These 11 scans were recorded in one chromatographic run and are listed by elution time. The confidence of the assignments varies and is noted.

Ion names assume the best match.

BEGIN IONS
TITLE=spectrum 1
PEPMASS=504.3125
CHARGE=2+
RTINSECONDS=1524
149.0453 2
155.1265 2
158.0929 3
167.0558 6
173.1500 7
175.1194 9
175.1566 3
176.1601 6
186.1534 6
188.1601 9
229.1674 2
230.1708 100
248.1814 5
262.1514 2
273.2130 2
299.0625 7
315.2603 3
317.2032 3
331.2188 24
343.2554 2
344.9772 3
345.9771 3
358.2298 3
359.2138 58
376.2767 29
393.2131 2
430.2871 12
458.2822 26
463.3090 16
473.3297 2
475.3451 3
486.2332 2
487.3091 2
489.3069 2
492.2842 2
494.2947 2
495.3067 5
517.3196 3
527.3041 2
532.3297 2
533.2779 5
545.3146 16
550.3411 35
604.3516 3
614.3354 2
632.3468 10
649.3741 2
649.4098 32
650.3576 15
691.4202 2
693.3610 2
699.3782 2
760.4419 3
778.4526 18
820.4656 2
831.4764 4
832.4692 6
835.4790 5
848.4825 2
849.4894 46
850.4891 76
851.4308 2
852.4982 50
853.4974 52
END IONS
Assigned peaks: none made
ID: not identified

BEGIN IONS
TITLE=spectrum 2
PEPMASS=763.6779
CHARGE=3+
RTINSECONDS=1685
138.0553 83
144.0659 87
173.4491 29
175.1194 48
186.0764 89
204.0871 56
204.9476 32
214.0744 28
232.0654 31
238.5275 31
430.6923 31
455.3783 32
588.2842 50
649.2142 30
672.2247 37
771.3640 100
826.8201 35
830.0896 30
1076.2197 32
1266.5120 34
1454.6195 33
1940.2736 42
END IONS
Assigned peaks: none made
ID: none found

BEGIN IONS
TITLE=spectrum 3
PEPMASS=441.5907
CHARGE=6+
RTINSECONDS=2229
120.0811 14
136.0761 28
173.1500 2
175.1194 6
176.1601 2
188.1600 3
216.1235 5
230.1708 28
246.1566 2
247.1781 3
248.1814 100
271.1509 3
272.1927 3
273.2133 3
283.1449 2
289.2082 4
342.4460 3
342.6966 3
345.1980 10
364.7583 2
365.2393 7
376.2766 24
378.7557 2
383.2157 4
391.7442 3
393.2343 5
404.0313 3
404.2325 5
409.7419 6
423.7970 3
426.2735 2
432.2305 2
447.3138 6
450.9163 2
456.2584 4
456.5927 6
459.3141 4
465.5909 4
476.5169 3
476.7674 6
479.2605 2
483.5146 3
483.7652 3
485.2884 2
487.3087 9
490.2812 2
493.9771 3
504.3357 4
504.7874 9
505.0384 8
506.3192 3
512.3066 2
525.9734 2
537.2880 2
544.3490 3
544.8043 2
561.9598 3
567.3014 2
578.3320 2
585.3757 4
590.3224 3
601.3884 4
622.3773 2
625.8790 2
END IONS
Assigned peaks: none made
ID: unassigned

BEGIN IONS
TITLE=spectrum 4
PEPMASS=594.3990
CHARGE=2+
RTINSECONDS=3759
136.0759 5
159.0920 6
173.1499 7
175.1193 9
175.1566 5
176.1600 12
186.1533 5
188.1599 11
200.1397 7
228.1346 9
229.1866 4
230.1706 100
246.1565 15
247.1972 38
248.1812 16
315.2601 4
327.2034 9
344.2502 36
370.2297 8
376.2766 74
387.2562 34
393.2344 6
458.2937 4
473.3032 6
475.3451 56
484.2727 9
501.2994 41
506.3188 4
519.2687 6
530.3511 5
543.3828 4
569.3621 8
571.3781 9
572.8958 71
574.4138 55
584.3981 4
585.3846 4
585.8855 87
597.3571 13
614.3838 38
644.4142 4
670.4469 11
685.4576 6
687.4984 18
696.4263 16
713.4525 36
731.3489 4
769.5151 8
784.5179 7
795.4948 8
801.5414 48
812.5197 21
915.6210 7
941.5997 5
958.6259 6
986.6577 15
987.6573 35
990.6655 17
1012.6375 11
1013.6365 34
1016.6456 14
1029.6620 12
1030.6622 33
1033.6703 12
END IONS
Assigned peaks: none made
ID: unidentified

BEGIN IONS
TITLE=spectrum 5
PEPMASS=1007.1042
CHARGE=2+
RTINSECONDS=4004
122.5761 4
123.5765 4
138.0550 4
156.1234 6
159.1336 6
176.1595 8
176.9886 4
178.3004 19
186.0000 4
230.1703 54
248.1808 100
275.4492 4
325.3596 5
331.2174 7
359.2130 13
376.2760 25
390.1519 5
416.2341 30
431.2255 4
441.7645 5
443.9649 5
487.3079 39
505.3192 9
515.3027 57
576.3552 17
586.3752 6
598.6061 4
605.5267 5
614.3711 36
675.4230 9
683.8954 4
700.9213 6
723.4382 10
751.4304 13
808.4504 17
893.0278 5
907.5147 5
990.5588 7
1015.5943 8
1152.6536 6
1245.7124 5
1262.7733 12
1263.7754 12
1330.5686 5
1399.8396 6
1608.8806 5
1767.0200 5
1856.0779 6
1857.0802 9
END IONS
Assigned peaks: none made
ID: unidentified

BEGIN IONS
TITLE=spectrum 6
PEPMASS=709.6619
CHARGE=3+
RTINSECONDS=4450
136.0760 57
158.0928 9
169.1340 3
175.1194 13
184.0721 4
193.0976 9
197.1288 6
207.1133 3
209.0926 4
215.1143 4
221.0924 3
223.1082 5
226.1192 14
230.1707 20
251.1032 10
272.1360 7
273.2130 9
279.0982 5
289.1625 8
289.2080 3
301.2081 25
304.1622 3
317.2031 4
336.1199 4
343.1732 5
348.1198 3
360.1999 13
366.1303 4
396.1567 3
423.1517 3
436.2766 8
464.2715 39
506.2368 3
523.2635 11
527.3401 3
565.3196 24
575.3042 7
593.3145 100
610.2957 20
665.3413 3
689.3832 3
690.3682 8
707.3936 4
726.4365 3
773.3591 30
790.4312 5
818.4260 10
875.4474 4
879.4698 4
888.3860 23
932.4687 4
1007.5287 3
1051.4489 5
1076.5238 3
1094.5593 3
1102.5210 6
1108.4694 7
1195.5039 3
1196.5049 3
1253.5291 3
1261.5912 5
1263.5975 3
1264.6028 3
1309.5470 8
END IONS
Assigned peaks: none made
ID: unknown

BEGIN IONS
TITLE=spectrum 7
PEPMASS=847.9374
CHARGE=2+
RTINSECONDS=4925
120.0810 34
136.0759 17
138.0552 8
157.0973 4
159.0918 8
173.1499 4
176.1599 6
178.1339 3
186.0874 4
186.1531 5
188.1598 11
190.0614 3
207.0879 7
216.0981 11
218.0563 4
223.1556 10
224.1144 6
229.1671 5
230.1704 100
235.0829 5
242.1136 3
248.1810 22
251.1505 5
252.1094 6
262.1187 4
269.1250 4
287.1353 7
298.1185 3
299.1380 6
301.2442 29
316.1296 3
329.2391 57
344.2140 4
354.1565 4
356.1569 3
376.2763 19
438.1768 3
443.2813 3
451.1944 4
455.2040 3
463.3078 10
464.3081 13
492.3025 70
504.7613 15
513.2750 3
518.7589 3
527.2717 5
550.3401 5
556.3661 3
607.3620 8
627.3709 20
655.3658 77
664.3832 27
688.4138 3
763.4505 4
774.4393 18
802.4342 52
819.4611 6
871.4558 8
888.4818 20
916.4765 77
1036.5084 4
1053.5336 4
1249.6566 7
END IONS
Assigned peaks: none made
ID: unassigned
Some peaks fit a peptide that may have been co-isolated: (tmt)-VYYFNHITNASQWERPSGGSTVGGSSK(tmt)/4 at m/z 847.69, with 376.2763 -> y1, 463.3078 -> y2, 492.3025 -> b2, 550.3401 -> y3, 607.3620 -> y4, 655.3658 -> b3, 664.3832 -> y5, 763.4505 -> y6, 802.4342 -> b4, 916.4765 -> b5, 1053.5336 -> b6, 1249.6566 -> y12

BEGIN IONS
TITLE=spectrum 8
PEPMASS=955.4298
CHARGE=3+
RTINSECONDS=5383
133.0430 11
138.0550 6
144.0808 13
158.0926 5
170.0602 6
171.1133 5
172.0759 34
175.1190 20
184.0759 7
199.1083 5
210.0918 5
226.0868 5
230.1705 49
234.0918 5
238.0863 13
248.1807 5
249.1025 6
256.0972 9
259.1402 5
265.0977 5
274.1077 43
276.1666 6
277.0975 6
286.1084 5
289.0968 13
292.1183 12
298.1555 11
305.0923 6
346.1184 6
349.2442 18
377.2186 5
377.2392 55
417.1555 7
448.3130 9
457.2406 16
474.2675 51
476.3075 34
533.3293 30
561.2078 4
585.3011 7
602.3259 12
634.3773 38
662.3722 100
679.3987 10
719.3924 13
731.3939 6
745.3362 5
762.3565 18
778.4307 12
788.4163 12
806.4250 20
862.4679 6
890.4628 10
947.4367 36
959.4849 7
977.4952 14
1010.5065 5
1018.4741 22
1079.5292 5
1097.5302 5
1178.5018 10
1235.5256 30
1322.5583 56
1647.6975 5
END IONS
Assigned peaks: none made
ID: unidentified

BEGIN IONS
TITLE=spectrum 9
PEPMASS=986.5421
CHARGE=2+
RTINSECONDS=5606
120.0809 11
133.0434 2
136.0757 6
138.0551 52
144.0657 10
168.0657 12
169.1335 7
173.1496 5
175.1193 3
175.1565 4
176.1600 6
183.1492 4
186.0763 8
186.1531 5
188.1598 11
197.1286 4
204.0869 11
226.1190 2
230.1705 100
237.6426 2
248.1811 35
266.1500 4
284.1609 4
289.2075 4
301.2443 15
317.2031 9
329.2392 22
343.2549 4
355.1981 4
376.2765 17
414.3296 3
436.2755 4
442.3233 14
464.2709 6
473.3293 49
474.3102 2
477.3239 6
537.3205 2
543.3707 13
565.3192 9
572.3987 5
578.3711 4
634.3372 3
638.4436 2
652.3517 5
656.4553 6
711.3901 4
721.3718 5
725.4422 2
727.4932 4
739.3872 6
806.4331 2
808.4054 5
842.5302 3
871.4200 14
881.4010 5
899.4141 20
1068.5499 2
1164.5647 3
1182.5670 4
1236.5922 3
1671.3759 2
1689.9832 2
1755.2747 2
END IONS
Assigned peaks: 120.0809 -> imm F, 133.0434 -> imm C(cam), 230.1705 -> cleaved tag, 266.1500 -> internal-PVS-H2O, 284.1609 -> internal-PVS, 289.2075 -> a1, 317.2031 -> b1, 355.1981 -> internal-PVSA, 376.2765 -> y1, 436.2755 -> a2, 464.2709 -> b2, 473.3293 -> y2, 537.3205 -> a3, 565.3192 -> b3, 572.3987 -> y3, 634.3372 -> b4-H2O, 652.3517 -> b4, 711.3901 -> a5, 721.3718 -> b5-H2O, 739.3872 -> b5, 871.4200 -> a6, 881.4010 -> b6-H2O, 899.4141 -> b6, 1164.5647 -> b9-H2O, 1182.5670 -> b9
ID: (tmt)-SFTSSC(cam)PVSAFVPK(tmt) 95%

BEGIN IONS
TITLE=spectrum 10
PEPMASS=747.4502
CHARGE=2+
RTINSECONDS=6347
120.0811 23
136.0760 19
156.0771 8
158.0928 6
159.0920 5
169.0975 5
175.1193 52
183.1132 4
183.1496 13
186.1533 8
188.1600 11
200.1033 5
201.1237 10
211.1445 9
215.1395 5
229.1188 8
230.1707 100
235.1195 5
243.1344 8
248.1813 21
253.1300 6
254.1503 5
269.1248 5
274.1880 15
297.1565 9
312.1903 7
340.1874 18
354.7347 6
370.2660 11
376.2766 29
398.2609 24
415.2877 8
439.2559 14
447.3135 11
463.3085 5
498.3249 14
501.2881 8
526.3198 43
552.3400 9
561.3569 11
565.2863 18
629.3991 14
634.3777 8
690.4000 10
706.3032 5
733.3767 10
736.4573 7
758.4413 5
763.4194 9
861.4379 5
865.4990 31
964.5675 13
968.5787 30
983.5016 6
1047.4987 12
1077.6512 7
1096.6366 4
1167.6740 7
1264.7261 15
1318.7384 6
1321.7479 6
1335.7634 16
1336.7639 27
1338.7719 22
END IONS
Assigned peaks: none made
ID: not identified
Some peaks fit a peptide that may have been co-isolated: (tmt)-SM(ox)TPAQADLEFLENAK(tmt)/3 at m/z 747.06, with 376.2766 -> y1, 447.3135 -> y2, 561.3569 -> y3, 565.2863 -> b3, 690.4000 -> y4, 733.3767 -> b5, 861.4379 -> b6, 1047.4987 -> b8

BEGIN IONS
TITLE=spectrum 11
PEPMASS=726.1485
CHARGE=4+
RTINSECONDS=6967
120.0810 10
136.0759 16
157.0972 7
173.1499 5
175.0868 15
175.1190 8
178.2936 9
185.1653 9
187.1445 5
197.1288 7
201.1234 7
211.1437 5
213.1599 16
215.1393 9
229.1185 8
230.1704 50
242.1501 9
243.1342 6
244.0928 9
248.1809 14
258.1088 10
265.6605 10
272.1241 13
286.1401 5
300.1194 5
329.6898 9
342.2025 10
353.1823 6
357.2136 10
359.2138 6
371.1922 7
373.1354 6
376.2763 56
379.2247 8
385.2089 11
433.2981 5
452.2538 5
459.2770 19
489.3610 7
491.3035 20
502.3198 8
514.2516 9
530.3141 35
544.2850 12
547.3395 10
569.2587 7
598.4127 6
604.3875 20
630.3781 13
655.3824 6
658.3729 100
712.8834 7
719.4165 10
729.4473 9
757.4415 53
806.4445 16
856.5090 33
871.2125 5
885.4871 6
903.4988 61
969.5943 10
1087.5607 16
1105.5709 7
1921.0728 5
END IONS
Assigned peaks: none made
ID: no reliable match

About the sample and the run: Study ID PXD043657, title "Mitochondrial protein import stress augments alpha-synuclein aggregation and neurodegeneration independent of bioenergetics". Organism(s): Mus musculus. Mouse model of Parkinson disease expressing A53T alpha-synuclein was compared with the same model carrying a mild mitochondrial protein import clogger (Ant1 mutant). Detergent-insoluble fractions of spinal cord were analysed by TMT proteomics to find co-aggregating mitochondrial proteins. The sample: material: spinal cord, Triton X-100 insoluble fraction; extract: 0.5% Triton X-100 insoluble fraction. enzyme=trypsin. Mass spectrometer used: Orbitrap Fusion Lumos.